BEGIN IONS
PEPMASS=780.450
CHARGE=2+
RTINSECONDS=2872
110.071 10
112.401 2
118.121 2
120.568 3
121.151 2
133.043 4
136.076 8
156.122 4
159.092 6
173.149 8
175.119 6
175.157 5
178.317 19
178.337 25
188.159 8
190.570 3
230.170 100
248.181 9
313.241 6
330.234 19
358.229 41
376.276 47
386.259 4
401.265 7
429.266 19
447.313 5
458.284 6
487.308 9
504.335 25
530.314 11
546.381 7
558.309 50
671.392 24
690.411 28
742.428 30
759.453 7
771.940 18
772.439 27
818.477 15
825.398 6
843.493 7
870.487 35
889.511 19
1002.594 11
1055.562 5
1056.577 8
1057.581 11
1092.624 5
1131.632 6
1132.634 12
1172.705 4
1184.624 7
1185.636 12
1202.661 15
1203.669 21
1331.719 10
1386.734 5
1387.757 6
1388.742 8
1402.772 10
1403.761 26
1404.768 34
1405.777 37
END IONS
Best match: [+229.1629]-QAELAQWQK[+229.1629]
Assignment confidence: almost certain, 99%
Not ruled out: none close
Monoisotopic mass: 1558.8873 Da
Share of listed intensity explained: 64%
From protein: Cytochrome c oxidase assembly factor 3 homolog, mitochondrial (COA3, Q9Y2R0)
Protein's organism: Homo sapiens
What each peak is: y1 at 376.276, y2 at 504.335, y3 at 690.411, y4 at 818.477, y5 at 889.511, y6 at 1002.594, y7 at 1131.632, y8 at 1202.661, b1 at 358.229, b2 at 429.266, b3 at 558.309, b4 at 671.392, b5 at 742.428, b6 at 870.487, b7 at 1056.577, b8 at 1184.624, y2-NH3 at 487.308, y8-NH3 at 1185.636, a1 at 330.234, a3 at 530.314, parent-NH3^2 at 771.940, imm. W at 159.092, intact tag at 230.170, parent-NH3^2 M+1 at 772.439, y8 M+1 at 1203.669

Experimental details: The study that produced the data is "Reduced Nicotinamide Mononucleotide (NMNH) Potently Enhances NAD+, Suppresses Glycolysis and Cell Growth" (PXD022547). The material is from Homo sapiens. The study tests whether reduced nicotinamide mononucleotide (NMNH) raises NAD+ and NADH more strongly than NMN and how it affects glycolysis, the TCA cycle and cell growth. Proteomics of human cultured cells treated with NMNH or control used TMT sixplex labelling, so each run holds a mix of conditions, apparently split into HPLC fractions. Experimental condition: material: cultured cells. The digest was prepared with trypsin. Instrument: Orbitrap Fusion Lumos; fragmentation: HCD.